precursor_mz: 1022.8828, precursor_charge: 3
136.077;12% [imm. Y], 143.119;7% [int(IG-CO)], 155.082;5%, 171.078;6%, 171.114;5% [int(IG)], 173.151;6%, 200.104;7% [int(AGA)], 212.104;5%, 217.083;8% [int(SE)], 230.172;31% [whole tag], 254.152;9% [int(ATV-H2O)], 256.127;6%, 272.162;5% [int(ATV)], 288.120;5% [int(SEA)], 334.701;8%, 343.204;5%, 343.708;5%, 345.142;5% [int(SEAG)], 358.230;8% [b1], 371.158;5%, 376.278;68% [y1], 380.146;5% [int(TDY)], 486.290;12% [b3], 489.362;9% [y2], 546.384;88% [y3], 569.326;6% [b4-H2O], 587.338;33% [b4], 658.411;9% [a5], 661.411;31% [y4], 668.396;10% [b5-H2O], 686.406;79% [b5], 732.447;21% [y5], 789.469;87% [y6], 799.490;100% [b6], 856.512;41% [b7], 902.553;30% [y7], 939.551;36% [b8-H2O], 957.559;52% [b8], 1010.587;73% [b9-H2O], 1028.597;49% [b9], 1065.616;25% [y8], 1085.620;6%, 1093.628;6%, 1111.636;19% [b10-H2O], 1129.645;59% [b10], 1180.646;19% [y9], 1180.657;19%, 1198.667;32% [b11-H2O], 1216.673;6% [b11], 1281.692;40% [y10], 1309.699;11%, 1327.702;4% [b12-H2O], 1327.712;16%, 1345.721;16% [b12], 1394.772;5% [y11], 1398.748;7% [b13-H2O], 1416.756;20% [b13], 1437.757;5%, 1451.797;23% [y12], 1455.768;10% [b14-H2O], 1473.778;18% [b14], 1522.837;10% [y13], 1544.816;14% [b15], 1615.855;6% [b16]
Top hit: [+229.1629]-QGATVIGTATSEAGAAGITDYLGADGLK[+229.1629] (99%)
Formula: C127[13C]8H222N32[15N]2O46 | Backbone bonds with an ion: 26 of 27 | Order taken from the database: G2-A3

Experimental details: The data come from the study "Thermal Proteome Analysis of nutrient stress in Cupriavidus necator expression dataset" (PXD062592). The origin of the sample is Cupriavidus necator H16. Sample conditions: strain: H16; material: cells. Digested with trypsin. For these measurements the instrument was Q Exactive. Where isotope peaks gave a fragment's charge, it was converted to its singly charged m/z.